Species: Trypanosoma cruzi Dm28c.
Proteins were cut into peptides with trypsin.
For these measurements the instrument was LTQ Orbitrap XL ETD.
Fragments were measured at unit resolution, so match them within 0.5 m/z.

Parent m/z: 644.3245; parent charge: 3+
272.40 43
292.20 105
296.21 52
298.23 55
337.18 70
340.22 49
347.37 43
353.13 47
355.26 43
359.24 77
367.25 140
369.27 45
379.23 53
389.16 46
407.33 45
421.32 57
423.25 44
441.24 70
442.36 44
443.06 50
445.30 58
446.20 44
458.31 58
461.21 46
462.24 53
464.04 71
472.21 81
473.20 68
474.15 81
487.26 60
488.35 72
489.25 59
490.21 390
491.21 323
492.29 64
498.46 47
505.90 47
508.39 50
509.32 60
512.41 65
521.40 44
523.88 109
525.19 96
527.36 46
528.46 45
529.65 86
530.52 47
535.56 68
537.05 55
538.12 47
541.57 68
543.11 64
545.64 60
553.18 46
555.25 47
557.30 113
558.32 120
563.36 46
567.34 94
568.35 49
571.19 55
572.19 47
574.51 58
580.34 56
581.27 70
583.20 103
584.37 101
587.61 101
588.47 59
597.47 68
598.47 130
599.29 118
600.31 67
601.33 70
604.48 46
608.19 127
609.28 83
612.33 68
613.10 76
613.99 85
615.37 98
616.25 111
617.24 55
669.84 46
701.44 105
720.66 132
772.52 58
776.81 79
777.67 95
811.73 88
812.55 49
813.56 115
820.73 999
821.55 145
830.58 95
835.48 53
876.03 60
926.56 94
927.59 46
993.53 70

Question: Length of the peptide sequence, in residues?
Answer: The peptide has 17 residues.

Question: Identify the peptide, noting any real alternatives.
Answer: YQSLTNQAVLGDESHLR, probability 99%

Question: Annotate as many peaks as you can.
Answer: 292.20 [b2], 379.23 [b3], 512.41 [y4], 701.44 [b13-H2O(2+)], 720.66 [y13(2+)], 813.56 [y7 or b15-H2O(2+)], 820.73 [y15(2+)], 835.48 [b7], 926.56 [y8], 927.59 [y8 iso1]

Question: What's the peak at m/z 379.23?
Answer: It is b3 at m/z 379.23: the first 3 residues (YQS), charge 1+.